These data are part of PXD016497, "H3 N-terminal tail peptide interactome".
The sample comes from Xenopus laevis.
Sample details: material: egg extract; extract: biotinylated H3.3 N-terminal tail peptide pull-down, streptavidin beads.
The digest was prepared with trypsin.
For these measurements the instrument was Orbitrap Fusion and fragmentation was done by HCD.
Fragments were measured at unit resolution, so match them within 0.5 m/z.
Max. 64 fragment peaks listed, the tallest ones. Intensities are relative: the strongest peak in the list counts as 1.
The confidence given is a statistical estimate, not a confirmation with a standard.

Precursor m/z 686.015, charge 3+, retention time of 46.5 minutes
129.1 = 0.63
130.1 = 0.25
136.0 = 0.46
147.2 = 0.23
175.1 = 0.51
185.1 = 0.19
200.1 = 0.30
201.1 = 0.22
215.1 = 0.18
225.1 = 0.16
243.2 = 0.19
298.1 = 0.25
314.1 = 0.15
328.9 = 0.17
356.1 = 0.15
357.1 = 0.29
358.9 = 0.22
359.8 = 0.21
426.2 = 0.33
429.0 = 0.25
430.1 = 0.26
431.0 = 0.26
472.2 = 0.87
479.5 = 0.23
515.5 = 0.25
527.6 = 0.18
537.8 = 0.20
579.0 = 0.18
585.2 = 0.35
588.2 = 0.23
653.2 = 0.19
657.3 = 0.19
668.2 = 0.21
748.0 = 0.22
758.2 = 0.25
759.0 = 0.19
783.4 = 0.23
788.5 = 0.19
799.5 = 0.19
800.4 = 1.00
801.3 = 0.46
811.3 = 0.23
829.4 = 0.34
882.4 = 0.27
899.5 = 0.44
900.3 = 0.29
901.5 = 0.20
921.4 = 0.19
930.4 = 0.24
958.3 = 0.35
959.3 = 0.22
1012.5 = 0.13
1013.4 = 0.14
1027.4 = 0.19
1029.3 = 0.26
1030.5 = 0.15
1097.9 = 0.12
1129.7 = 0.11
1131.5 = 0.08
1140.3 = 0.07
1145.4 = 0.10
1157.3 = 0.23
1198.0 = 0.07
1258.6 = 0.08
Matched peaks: 175.1 y1, 357.1 y3-H2O, 472.2 y4, 515.5 b11²⁺, 585.2 y5, 657.3 y19³⁺, 758.2 b8, 783.4 y7-NH3, 800.4 y7, 801.3 y7 M+1, 811.3 b9-H2O, 829.4 b9, 882.4 y8-NH3, 899.5 y8, 900.3 y8 M+1, 958.3 b10, 959.3 b10 M+1, 1027.4 y9, 1029.3 b11, 1030.5 b11 M+1, 1140.3 b12-NH3
Peptide matches:
1. SGGDKLEAAEAQVNTLPAER [probable, 90%]
Modified residues: none
Chemical formula: C85H142N26O33
Calculated monoisotopic mass: 2055.0233 Da
Bond coverage: 10 of 19
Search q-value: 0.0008
Observed mass: 2055.023 Da